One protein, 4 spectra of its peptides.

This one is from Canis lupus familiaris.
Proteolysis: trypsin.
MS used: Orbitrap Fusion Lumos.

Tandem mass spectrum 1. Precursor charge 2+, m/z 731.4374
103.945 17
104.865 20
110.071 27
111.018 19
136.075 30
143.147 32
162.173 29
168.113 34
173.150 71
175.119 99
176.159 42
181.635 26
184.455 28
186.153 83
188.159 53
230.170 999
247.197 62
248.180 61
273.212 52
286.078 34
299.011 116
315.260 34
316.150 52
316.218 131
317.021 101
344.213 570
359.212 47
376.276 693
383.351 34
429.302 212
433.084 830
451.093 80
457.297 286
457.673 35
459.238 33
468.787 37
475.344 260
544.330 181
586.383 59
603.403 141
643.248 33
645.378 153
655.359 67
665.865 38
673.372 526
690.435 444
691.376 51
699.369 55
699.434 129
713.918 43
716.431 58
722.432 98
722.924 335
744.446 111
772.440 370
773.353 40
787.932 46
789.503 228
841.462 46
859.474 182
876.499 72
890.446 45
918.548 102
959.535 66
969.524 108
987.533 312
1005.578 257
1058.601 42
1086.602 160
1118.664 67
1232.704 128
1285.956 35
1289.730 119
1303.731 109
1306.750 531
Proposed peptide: (+229.16)-NLSEVSQVK(+229.16)
Reliability: 99%
What each peak is:
* 230.170 = tag ion
* 316.150 = int SEV
* 316.218 = a1
* 344.213 = b1
* 376.276 = y1
* 429.302 = a2
* 457.297 = b2
* 475.344 = y2
* 544.330 = b3
* 603.403 = y3
* 645.378 = a4
* 655.359 = b4-18
* 673.372 = b4
* 690.435 = y4
* 722.432 = precursor-18^2
* 722.924 = precursor-17^2
* 744.446 = a5
* 772.440 = b5
* 789.503 = y5
* 841.462 = b6-18
* 859.474 = b6
* 918.548 = y6
* 959.535 = a7
* 969.524 = b7-18
* 987.533 = b7
* 1005.578 = y7
* 1058.601 = a8
* 1086.602 = b8
* 1118.664 = y8

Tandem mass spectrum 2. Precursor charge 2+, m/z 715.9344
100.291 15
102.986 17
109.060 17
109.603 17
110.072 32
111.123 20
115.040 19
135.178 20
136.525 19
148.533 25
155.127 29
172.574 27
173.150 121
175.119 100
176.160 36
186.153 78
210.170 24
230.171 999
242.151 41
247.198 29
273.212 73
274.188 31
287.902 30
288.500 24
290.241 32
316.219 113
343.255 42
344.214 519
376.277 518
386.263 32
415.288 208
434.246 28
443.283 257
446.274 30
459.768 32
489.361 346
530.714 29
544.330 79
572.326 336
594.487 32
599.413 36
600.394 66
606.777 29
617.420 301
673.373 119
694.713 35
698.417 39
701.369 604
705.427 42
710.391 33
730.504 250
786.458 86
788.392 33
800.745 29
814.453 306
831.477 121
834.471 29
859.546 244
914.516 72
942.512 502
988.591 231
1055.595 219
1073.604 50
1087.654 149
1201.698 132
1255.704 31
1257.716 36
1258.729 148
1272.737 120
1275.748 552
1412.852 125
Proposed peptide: (+229.16)-NVEELQLK(+229.16)
Reliability: 99%
What each peak is:
* 230.171 = tag ion
* 242.151 = int LQ
* 316.219 = a1
* 344.214 = b1
* 376.277 = y1
* 415.288 = a2
* 443.283 = b2
* 489.361 = y2
* 544.330 = y7^2
* 572.326 = b3
* 599.413 = y3-18
* 600.394 = y3-17
* 617.420 = y3
* 673.373 = a4
* 701.369 = b4
* 730.504 = y4
* 786.458 = a5
* 814.453 = b5
* 859.546 = y5
* 914.516 = a6
* 942.512 = b6
* 988.591 = y6
* 1055.595 = b7
* 1087.654 = y7

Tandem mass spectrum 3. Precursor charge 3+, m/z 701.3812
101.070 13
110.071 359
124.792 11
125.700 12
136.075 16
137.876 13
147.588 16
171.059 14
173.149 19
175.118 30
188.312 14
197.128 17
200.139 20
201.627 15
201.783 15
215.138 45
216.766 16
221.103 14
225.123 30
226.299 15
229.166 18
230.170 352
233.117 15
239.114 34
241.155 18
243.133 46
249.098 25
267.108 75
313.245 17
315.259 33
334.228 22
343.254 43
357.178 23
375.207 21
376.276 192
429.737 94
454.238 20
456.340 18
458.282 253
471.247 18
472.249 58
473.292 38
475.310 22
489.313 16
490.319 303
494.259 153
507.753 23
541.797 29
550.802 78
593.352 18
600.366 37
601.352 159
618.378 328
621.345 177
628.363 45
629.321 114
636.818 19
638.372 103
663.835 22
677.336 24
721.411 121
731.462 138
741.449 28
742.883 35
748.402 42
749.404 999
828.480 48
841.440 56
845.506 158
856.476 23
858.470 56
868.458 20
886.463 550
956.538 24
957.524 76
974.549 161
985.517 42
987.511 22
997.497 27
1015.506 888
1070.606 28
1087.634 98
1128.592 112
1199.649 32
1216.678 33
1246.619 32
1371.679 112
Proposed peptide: (+229.16)-LDYQHEIENLQNK(+229.16)
Reliability: 99%
What each peak is:
* 101.070 = Imm-Q
* 110.071 = Imm-H
* 136.075 = Imm-Y
* 215.138 = int EI-28
* 225.123 = int EI-18
* 230.170 = tag ion
* 239.114 = int HE-28
* 243.133 = int EI
* 249.098 = int HE-18
* 267.108 = int HE
* 315.259 = a1
* 343.254 = b1
* 357.178 = int IEN
* 376.276 = y1
* 458.282 = b2
* 473.292 = y2-17
* 490.319 = y2
* 593.352 = a3
* 600.366 = y3-18
* 601.352 = y3-17
* 618.378 = y3
* 621.345 = b3
* 629.321 = b8^2
* 677.336 = b9-18^2
* 721.411 = a4
* 731.462 = y4
* 742.883 = b10^2
* 749.404 = b4
* 828.480 = y5-17
* 845.506 = y5
* 858.470 = a5
* 868.458 = b5-18
* 886.463 = b5
* 956.538 = y6-18
* 957.524 = y6-17
* 974.549 = y6
* 987.511 = a6
* 997.497 = b6-18
* 1015.506 = b6
* 1070.606 = y7-17
* 1087.634 = y7
* 1128.592 = b7
* 1199.649 = y8-17
* 1216.678 = y8
* 1371.679 = b9

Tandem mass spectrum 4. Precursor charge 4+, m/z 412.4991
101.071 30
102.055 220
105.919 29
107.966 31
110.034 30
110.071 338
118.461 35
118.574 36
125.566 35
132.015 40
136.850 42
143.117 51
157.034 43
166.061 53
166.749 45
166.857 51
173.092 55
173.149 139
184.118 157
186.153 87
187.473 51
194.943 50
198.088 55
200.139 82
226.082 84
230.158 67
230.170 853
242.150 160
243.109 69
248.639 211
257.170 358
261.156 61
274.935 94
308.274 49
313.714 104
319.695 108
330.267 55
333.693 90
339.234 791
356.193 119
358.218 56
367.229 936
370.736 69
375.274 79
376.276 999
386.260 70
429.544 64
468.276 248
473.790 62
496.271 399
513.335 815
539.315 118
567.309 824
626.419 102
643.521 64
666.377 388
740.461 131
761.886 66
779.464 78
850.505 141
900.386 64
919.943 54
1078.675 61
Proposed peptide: (+229.16)-HEAVLQNLHK(+229.16)
Reliability: 99%
What each peak is:
* 101.071 = Imm-Q
* 102.055 = Imm-E
* 110.071 = Imm-H
* 184.118 = b1^2
* 230.170 = tag ion
* 242.150 = int LQ
* 243.109 = int QN
* 248.639 = b2^2
* 257.170 = y2^2
* 313.714 = y3^2
* 333.693 = b4^2
* 339.234 = a1
* 356.193 = int LQN
* 367.229 = b1
* 370.736 = y4^2
* 376.276 = y1
* 468.276 = a2
* 496.271 = b2
* 513.335 = y2
* 539.315 = a3
* 567.309 = b3
* 626.419 = y3
* 666.377 = b4
* 740.461 = y4
* 779.464 = b5

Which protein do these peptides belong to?
CAP-Gly domain containing linker protein 1 (CLIP1, A0A8C0PT17).